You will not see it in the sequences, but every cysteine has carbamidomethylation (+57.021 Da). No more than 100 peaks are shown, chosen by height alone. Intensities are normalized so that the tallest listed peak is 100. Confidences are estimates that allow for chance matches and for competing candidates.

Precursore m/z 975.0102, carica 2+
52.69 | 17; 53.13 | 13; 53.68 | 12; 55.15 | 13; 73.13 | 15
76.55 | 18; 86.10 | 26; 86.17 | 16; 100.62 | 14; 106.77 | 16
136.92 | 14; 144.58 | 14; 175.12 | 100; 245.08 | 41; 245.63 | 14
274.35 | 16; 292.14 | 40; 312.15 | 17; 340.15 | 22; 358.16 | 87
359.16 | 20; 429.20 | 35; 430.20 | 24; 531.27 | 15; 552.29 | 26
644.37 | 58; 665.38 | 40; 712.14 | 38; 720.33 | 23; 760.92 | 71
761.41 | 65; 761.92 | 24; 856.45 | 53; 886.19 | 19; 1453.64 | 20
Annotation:
175.12: y1 +R
644.37: y5
856.45: y7 +PD
760.92: y13(2+)
245.08: b2 +ED
358.16: b3 +I
429.20: b4 +A
720.33: b7 +PGH
340.15: b3-H2O
292.14: int PGH
552.29: int PGHFI
665.38: int PGHFII
86.10: immonium L/I
359.16: b3+i
761.41: y13(2+)+i
761.92: y13(2+)+2i
Putative peptide: EDIAPGHFIIPDQIIDR
Chance of being right: 90%
PTMs: none
Intensity explained: 69%
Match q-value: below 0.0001
Source protein: S-methyl-5'-thioadenosine phosphorylase (CNAG_00165, J9VDD8)
Position in protein: 126-142
Species: Cryptococcus neoformans
Observed mass: 1948.006 Da
Residues whose order the peaks leave open: E1-D2, P5-H7, F8-I10, P11-D12, Q13-D16

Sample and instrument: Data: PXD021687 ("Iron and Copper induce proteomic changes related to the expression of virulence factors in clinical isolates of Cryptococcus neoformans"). The sample was sourced from Cryptococcus neoformans VNI. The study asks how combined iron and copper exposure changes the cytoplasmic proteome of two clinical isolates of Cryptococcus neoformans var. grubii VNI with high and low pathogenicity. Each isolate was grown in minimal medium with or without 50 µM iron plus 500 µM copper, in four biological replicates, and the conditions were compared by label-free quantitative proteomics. Sample conditions: strain: clinical isolate 2807 (VNI); material: cytoplasmic protein extract of yeast cells; medium: minimal medium. Enzyme: trypsin. Measurements were performed with Q Exactive HF as the instrument.